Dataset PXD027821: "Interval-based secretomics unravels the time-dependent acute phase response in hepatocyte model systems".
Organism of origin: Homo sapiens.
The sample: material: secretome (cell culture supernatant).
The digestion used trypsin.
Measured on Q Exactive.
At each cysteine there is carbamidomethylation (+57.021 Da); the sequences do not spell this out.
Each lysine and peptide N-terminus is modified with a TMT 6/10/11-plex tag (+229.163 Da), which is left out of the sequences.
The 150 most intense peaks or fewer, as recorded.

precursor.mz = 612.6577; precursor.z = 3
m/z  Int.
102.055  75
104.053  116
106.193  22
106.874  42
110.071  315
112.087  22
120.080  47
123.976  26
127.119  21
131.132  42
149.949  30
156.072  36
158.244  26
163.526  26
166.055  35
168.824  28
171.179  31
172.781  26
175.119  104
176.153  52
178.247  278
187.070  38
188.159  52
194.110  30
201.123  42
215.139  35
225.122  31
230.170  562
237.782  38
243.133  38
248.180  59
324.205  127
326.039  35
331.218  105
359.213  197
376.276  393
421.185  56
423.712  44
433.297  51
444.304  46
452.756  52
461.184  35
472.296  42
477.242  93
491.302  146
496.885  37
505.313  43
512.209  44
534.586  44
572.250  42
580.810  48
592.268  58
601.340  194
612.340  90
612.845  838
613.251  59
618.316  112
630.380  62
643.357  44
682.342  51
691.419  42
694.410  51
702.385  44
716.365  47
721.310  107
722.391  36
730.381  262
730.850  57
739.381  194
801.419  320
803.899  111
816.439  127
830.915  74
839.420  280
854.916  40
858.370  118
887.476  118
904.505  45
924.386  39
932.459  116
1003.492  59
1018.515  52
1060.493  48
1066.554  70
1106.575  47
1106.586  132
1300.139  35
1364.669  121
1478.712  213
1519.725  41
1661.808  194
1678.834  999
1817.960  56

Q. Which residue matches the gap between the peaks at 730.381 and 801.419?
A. Subtraction gives 71.038, which matches the residue mass of alanine (A) (71.037).

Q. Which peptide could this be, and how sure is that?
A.
1. ELEEAMAGERDK - 0.99

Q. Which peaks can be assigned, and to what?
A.
- 102.055: imm. E
- 104.053: imm. M
- 112.087: imm. R-NH3
- 127.119: reporter
- 131.132: reporter
- 230.170: tag ion
- 324.205: y(3)++
- 331.218: a(1)
- 359.213: b(1)
- 376.276: y(1)
- 444.304: a(2)
- 452.756: y(6)++
- 472.296: b(2)
- 491.302: y(2)
- 601.340: b(3)
- 618.316: y(9)++
- 630.380: y(3)-NH3
- 702.385: a(4)
- 730.381: b(4)
- 730.850: b(11)++
- 739.381: y(11)++
- 801.419: b(5)
- 816.439: y(5)-NH3
- 887.476: y(6)-NH3
- 904.505: y(6)
- 932.459: b(6)
- 1003.492: b(7)
- 1018.515: y(7)-NH3
- 1106.586: y(8)
- 1364.669: y(10)